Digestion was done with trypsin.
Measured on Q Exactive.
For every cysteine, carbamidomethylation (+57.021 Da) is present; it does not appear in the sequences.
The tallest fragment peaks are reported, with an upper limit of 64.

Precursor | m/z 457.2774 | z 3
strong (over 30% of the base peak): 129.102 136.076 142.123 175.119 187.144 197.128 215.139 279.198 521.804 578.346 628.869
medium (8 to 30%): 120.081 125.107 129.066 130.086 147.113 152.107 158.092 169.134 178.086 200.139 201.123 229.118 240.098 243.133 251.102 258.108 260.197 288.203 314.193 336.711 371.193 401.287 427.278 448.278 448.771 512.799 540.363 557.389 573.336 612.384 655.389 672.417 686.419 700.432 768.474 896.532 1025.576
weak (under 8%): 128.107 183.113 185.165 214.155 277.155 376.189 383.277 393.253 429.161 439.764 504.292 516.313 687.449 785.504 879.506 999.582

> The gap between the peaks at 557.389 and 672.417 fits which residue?
A gap of 115.028 fits aspartate (D), residue mass 115.027.

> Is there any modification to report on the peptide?
Nope.

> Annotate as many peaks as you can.
175.119 y1 | 557.389 y4 | 279.198 y4 2+ | 672.417 y5 | 336.711 y5 2+ | 785.504 y6 | 393.253 y6 2+ | 521.804 y8 2+ | 578.346 y9 2+ | 628.869 y10 2+ | 215.139 b2 | 158.092 y1-NH3 | 314.193 y2-NH3 | 427.278 y3-NH3 | 540.363 y4-NH3 | 655.389 y5-NH3 | 768.474 y6-NH3 | 896.532 y7-NH3 | 448.278 y7-H2O 2+ | 448.771 y7-NH3 2+ | 1025.576 y8-NH3 | 512.799 y8-H2O 2+ | 197.128 b2-H2O | 187.144 a2 | 201.123 ID-CO internal | 229.118 ID internal | 240.098 EQ-H2O internal | 243.133 LE internal | 258.108 EQ internal | 371.193 LEQ internal | 383.277 LIR internal

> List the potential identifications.
LTLEQIDLIRR
Est. probability: 99%
Other candidates: -

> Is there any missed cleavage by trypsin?
Yes; the enzyme missed 1, after R10.